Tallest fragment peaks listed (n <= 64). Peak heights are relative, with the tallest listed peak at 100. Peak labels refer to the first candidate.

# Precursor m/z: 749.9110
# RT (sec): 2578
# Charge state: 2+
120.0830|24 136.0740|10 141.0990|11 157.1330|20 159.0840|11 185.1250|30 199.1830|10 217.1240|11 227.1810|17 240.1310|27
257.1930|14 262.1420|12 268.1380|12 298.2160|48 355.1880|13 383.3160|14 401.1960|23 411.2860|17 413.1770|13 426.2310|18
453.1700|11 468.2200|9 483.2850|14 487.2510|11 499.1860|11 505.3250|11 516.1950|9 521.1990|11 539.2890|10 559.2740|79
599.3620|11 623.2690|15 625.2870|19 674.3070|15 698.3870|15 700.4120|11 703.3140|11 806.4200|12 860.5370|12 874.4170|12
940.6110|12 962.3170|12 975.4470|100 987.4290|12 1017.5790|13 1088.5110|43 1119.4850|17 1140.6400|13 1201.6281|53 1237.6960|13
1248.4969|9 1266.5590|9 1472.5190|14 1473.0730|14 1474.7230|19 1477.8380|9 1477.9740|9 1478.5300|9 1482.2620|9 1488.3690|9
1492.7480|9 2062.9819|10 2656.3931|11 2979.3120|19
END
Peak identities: 262.1420 -> y2 +KD, 559.2740 -> y5 +PAE, 674.3070 -> y6 +D, 975.4470 -> y9 +GML, 1088.5110 -> y10 +L, 1201.6281 -> y11 +L, 185.1250 -> b2 +LA, 298.2160 -> b3 +I, 1237.6960 -> b12, 157.1330 -> a2
First choice: LAILLGMLDPAEKD
Certainty: 99%
Next best: -
Modified residues: none
Chemical formula: C67H115N15O21S
Mass error: -2.5 ppm
Explained intensity: 37%
Precursor neutral mass: 1497.807 Da
Order not fixed by the main ion series: L1-A2, G6-L8, P10-E12, K13-D14

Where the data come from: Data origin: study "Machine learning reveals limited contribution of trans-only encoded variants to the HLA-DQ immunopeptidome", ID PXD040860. Taxon: Homo sapiens. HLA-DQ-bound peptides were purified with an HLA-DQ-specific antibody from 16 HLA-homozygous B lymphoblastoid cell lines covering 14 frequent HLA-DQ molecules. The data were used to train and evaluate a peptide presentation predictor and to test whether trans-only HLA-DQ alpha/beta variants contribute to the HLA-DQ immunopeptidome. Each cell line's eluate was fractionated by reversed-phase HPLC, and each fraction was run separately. Sample details: run type: fraction series; strain: IHW09063; material: HLA-homozygous B lymphoblastoid cells; medium: RPMI with 15% fetal bovine serum and sodium pyruvate; extract: HLA-DQ-bound peptides (SPVL3 antibody affinity eluate); fraction: RP-HPLC fraction 26. Digestion protocol: none (no protease). Recorded on TripleTOF 5600.